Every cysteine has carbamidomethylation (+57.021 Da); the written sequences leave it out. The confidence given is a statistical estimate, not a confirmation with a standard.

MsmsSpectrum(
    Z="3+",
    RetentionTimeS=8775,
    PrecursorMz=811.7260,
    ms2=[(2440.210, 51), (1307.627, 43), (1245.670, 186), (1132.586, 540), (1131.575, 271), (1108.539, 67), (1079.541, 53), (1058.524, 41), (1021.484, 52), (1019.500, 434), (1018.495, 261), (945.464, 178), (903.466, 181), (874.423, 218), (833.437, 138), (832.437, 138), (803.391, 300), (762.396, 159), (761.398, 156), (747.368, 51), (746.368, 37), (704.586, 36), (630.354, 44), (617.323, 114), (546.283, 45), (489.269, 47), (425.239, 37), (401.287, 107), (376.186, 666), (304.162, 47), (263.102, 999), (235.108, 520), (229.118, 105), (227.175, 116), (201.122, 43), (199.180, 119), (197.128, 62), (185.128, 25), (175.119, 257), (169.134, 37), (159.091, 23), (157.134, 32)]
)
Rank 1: IDPVIEDVEDSLYAAGEAIEER, very strong, 99%
Elemental formula: C105H165N25O41
Monoisotopic mass: 2432.1595 Da
Precursor mass error: -1.4 ppm
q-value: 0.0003
Protein: DUF1523 domain-containing protein (SPO3320, Q5LN92)
Organism: Ruegeria pomeroyi
Peaks accounted for:
175.119 → y1
201.122 → a2
229.118 → b2
304.162 → y2
425.239 → b4
546.283 → y4
617.323 → y5
746.368 → y6
803.391 → y7
874.423 → y8
945.464 → y9
1108.539 → y10
1307.627 → b12-H2O

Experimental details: Organisms in this study: Alteromonas macleodii and Ruegeria pomeroyi DSS-3. Sample conditions: strain: DSS-3; material: cells; medium: acetate. The proteins were cleaved with trypsin. Mass spectrometer used: Orbitrap Fusion.